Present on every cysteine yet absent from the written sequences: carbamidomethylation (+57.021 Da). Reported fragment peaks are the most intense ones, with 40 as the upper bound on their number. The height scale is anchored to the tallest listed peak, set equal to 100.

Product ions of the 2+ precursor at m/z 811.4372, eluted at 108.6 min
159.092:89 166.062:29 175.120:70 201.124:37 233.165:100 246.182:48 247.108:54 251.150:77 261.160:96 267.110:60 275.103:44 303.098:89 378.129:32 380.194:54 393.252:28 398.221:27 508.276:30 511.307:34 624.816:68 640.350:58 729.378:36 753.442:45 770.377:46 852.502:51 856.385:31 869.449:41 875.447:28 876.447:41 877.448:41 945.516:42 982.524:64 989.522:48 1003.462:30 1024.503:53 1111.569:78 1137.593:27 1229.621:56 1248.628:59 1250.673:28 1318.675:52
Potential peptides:
- FLIHEIVFDDFVK [0.99]
Modifications: none; Monoisotopic mass: 1620.8552 Da; Explained intensity: 57%; Cleavages seen: 9 of 12; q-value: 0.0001; From protein: Succinate-semialdehyde dehydrogenase, mitochondrial (A0A8R1WP59); Protein positions: 322-334; Protein's organism: Bombyx mori; Order taken from the database: F1-L2, F8-D9, V12-K13
Matched peaks: [(233.17, "a2+"), (261.16, "b2+"), (1111.57, "y9+"), (251.15, "internal IH"), (624.82, "y10++"), (982.52, "y8+"), (267.11, "internal HE"), (1248.63, "y10+"), (640.35, "b5+"), (1229.62, "b10+"), (380.19, "internal IHE"), (852.50, "b7+"), (246.18, "y2+"), (770.38, "y6+"), (753.44, "b6+"), (869.45, "y7+"), (729.38, "b12-H2O++"), (511.31, "b4+"), (378.13, "internal FDD"), (508.28, "y4+"), (393.25, "y3+")]

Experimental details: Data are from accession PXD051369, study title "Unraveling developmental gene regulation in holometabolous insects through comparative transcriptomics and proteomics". This one is from Bombyx mori. Conditions of this sample: material: whole animal; time: egg, freshly laid (white); stage: egg. Cleaved with trypsin. The fragmentation method was HCD, and the measurements were made on Orbitrap Exploris 480.